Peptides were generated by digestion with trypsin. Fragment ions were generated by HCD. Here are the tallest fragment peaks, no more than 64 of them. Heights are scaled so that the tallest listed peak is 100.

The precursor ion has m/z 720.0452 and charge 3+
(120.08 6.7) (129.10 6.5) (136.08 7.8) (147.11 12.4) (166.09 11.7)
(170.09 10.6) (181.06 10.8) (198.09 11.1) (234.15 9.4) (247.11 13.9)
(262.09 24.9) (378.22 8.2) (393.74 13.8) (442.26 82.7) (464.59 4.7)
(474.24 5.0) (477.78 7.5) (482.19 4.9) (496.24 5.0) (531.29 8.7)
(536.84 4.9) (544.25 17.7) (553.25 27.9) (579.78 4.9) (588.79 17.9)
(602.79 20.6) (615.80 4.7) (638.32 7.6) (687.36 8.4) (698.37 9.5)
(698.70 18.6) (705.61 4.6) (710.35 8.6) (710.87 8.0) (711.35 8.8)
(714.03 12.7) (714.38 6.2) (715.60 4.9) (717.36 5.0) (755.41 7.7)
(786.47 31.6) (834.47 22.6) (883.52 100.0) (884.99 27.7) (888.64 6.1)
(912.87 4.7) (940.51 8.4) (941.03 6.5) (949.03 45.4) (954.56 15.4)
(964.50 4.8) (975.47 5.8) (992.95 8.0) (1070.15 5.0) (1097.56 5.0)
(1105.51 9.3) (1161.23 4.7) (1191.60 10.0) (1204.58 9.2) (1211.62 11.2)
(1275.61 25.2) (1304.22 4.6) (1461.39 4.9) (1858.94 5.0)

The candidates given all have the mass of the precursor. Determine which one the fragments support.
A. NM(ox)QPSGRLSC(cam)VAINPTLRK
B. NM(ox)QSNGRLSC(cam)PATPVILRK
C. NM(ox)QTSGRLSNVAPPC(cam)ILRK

Answer: C, NM(ox)QTSGRLSNVAPPC(cam)ILRK. Matched b and y ions per candidate: 4 for A, 4 for B and 18 for C.

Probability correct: 99%
Annotation:
ion	m/z
y1-H2O	129.10
y1	147.11
b2-CH4SO	198.09
b2	262.09
y6++	393.74
y7++	442.26
y8++	477.78
b9++	496.24
b10-H2O++	544.25
b10++	553.25
b11++	602.79
b12++	638.32
p-H2O+++	714.03
p-NH3+++	714.38
y6	786.47
y15++	834.47
y7	883.52
y16++	884.99
y17-NH3++	940.51
y17++	949.03
y8	954.56
b10	1105.51
b11	1204.58
b12-CH4SO	1211.62
b12	1275.61